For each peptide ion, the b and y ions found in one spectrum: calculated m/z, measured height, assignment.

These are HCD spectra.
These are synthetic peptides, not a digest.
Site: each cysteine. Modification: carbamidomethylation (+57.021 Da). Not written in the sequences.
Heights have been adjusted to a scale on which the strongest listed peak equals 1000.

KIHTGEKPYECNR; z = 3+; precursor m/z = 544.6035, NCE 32
175.119 (61) y1; 242.186 (81) b2; 379.245 (111) b3; 397.730 (131) b7^2+; 419.679 (879) y6^2+; 449.193 (182) y3; 483.727 (131) y7^2+; 576.759 (152) y9^2+; 578.235 (293) y4; 627.283 (667) y10^2+;
666.357 (152) b6; 695.812 (1000) y11^2+; 741.298 (333) y5; 752.354 (293) y12^2+; 794.452 (222) b7; 838.351 (980) y6; 1152.510 (121) y9

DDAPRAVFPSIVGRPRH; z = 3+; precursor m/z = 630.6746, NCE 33
156.077 (875) y1; 231.061 (583) b2; 302.098 (125) b3; 313.648 (42) b6^2+; 363.182 (83) b7^2+; 409.231 (333) y3; 509.799 (208) y9^2+; 555.252 (125) b5; 583.333 (250) y10^2+; 622.353 (83) y5;
632.867 (167) y11^2+; 668.386 (500) y12^2+; 721.422 (83) y6; 725.358 (625) b7; 741.397 (167) b14^2+; 867.974 (208) b16^2+; 872.426 (1000) b8; 1018.590 (83) y9; 1056.511 (333) b10; 1169.595 (125) b11

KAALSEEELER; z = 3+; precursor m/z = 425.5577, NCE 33
175.119 (800) y1; 200.139 (40) b2; 209.126 (70) y3^2+; 271.176 (170) b3; 304.162 (680) y2; 384.261 (410) b4; 417.246 (1000) y3; 471.293 (210) b5; 546.288 (780) y4; 600.335 (250) b6;
675.331 (420) y5; 729.378 (110) b7; 804.373 (50) y6; 858.420 (40) b8

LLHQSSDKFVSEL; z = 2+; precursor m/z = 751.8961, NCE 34
132.102 (110) y1; 227.175 (60) b2; 348.177 (130) y3; 364.234 (1000) b3; 455.243 (100) b8^2+; 492.293 (290) b4; 528.777 (150) b9^2+; 578.311 (60) b10^2+; 579.325 (120) b5; 594.313 (50) y5;
638.812 (300) y11^2+; 666.357 (40) b6; 686.349 (50) b12^2+; 695.354 (60) y12^2+; 722.408 (80) y6; 781.384 (360) b7; 909.479 (220) b8; 1011.499 (200) y9; 1056.547 (150) b9; 1139.558 (80) y10;
1155.616 (170) b10; 1276.617 (70) y11